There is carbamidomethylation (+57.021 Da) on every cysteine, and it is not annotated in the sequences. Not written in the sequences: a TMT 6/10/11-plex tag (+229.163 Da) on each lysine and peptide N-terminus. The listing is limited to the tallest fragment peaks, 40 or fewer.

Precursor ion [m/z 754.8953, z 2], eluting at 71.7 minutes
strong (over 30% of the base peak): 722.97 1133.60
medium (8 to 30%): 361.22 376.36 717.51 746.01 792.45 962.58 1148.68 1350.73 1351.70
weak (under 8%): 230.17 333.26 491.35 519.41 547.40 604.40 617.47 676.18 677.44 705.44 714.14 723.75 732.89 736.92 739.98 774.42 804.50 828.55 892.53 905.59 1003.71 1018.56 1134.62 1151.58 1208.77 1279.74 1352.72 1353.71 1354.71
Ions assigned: 376.36 [y(1) +K], 491.35 [y(2) +D], 717.51 [y(4) +PE], 804.50 [y(5) +S], 905.59 [y(6) +T], 962.58 [y(7) +G], 1148.68 [y(8) +W], 361.22 [b(1) +M], 547.40 [b(2) +W], 604.40 [b(3) +G], 705.44 [b(4) +T], 792.45 [b(5) +S], 1018.56 [b(7) +PE], 1133.60 [b(8) +D], 774.42 [b(5)-H2O], 333.26 [a(1)], 519.41 [a(2)], 677.44 [a(4)], 746.01 [precursor-H2O++], 1134.62 [b(8) isotope]
ID: MWGTSPEDK
Conf.: almost certain, 99%
PTMs: only the fixed ones | Elemental formula: C61[13C]8H107N13[15N]2O20S | Error: +0.9 ppm | Cleavages seen: 7 of 8 | Organism: Homo sapiens | Observed mass: 1507.776 Da | Residues whose order the peaks leave open: P6-E7

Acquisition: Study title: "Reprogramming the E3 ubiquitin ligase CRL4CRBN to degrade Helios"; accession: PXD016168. The sample comes from Homo sapiens. Recorded for this sample: run type: fraction series; strain: Jurkat; material: cells; health: T-cell acute lymphoblastic leukemia cell line; time: 4 hours; tmt channels: vehicle (DMSO) x3, ALV1 1 µM, ALV2 1 µM; fraction: 22. Protein digestion was performed with trypsin. MS instrument: Orbitrap Fusion Lumos | fragmentation: CID. Fragment tolerance: 0.5 m/z.